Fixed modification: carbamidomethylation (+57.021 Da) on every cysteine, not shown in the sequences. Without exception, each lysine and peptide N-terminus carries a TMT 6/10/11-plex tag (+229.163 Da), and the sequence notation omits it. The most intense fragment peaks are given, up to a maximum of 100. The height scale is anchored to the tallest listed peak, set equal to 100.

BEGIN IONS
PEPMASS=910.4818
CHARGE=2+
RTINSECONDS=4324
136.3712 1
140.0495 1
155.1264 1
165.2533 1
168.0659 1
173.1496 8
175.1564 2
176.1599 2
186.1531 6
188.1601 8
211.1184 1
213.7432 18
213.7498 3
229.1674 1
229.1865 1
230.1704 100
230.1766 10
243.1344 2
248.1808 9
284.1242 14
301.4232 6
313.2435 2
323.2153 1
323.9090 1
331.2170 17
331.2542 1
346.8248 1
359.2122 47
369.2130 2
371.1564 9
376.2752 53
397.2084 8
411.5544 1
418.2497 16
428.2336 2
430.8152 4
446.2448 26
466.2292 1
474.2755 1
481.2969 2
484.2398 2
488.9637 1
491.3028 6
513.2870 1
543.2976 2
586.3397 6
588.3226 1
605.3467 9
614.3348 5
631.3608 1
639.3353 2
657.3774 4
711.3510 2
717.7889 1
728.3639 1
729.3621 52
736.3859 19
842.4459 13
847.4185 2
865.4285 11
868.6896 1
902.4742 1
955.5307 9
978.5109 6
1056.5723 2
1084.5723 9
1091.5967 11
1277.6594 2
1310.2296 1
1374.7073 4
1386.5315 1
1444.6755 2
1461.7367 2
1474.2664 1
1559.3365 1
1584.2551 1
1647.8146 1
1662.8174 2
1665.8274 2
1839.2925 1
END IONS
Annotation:
m/z 376.2752: y1 +K
m/z 491.3028: y2 +D
m/z 605.3467: y3 +N
m/z 736.3859: y4 +M
m/z 865.4285: y5 +E
m/z 978.5109: y6 +L
m/z 1091.5967: y7 +L
m/z 1277.6594: y9 +AD
m/z 639.3353: y9++
m/z 1374.7073: y10 +P
m/z 1461.7367: y11 +S
m/z 359.2122: b1 +E
m/z 446.2448: b2 +S
m/z 543.2976: b3 +P
m/z 614.3348: b4 +A
m/z 729.3621: b5 +D
m/z 842.4459: b6 +L
m/z 955.5307: b7 +L
m/z 1084.5723: b8 +E
m/z 1444.6755: b11 +MND
m/z 474.2755: y2-NH3
m/z 588.3226: y3-NH3
m/z 847.4185: y5-H2O
m/z 428.2336: b2-H2O
m/z 711.3510: b5-H2O
m/z 331.2170: a1
m/z 418.2497: a2
m/z 586.3397: a4
m/z 1056.5723: a8
m/z 243.1344: int LE
m/z 284.1242: int PAD
m/z 371.1564: int SPAD
m/z 397.2084: int PADL
m/z 230.1704: cleaved tag
Peptide call: ESPADLLEMNDK, probability 0.99
Modifications: only the fixed ones
Formula: C72[13C]8H132N16[15N]2O27S
Explained intensity: 79%
Backbone bonds with an ion: 11 of 11
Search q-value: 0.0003
Neutral mass: 1818.949 Da
Residues the ladder does not order: none

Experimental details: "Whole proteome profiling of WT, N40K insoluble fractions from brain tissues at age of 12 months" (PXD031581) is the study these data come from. The origin of the sample is Mus musculus. Experimental condition: run type: fraction series; material: hippocampus; time: 12 months of age; extract: RIPA-insoluble fraction (8 M urea, 2% SDS); tmt mix: wild type and N40K transgenic; fraction: 32. Proteins were cut into peptides with trypsin. Instrument and fragmentation method: Q Exactive HF, HCD.